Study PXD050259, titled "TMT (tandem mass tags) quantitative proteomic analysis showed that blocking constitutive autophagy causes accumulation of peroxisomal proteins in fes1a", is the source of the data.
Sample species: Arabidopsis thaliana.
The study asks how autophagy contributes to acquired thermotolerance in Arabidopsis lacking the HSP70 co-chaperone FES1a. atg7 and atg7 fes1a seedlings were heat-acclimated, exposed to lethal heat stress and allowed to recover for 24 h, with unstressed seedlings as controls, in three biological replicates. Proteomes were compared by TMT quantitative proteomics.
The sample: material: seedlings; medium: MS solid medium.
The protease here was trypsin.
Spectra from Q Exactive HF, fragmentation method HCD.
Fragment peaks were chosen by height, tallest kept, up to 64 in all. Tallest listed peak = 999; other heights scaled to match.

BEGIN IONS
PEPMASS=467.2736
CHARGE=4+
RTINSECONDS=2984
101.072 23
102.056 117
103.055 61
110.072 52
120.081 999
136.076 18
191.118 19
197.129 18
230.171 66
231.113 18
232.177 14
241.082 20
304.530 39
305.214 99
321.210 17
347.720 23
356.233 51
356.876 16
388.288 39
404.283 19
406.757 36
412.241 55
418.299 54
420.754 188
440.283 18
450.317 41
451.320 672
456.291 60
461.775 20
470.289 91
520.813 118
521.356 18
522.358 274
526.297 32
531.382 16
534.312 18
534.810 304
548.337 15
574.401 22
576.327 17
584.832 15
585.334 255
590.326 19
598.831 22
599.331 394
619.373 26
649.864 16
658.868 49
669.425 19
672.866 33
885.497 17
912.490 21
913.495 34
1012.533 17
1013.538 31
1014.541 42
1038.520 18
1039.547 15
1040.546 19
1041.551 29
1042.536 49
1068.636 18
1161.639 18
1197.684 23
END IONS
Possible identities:
  [TMTpro]-LRHEVEEFAK[TMTpro], probability 0.99
Modified residues: a TMTpro tag on the N-terminus and a TMTpro tag on K10 | Chemical formula: C72[13C]14H138N18[15N]4O23 | Theoretical neutral mass: 1865.0656 Da | Precursor mass error: -0.2 ppm | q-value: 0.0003 | Measured neutral mass: 1865.065 Da
Peak annotations: 102.056 [immonium E] | 110.072 [immonium H] | 120.081 [immonium F] | 305.214 [tag ion] | 347.720 [b3-NH3++] | 356.233 [b3++] | 356.876 [b6+++] | 412.241 [b4-NH3++] | 418.299 [b1] | 420.754 [b4++] | 451.320 [y1] | 461.775 [b5-NH3++] | 470.289 [b5++] | 522.358 [y2] | 526.297 [b6-NH3++] | 534.810 [b6++] | 574.401 [b2] | 590.326 [b7-H2O++] | 599.331 [b7++] | 669.425 [y3] | 672.866 [b8++]